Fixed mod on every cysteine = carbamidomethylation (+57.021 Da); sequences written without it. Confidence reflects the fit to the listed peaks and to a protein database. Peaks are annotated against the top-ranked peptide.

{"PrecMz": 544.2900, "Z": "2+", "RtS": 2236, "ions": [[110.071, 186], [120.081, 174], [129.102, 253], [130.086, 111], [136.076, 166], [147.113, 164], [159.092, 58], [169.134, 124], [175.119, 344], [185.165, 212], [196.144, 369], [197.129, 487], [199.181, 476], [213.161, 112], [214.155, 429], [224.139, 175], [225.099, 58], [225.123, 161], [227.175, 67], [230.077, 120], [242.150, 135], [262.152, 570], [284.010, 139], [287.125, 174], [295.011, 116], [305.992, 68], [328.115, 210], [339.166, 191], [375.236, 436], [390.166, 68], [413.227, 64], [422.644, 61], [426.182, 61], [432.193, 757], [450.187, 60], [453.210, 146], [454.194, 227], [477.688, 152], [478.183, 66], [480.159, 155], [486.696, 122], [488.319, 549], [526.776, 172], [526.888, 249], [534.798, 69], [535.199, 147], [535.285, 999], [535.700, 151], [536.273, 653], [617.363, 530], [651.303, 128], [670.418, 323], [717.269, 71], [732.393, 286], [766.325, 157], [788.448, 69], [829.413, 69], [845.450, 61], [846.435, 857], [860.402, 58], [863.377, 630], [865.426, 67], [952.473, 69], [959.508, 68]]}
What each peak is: 175.119 -> y1; 199.181 -> LI-28 internal; 214.155 -> a2; 224.139 -> b2-18; 225.123 -> b2-17; 227.175 -> LI internal; 230.077 -> ND internal; 242.150 -> b2; 262.152 -> y2; 339.166 -> b3-17; 375.236 -> y3; 453.210 -> b4-18; 454.194 -> b4-17; 488.319 -> y4; 535.285 -> parent-18^2+; 617.363 -> y5; 732.393 -> y6; 829.413 -> y7-17; 846.435 -> y7
Proposed peptide: QLNDQ(+0.98)LISR, probability 99%
Modifications: deamidation on Q5; Calculated mass: 1086.5669 Da; Error: -1.4 ppm; Taxon: Homo sapiens

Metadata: Species: Homo sapiens. Digestion of the proteins employed trypsin. The method of fragmentation was HCD.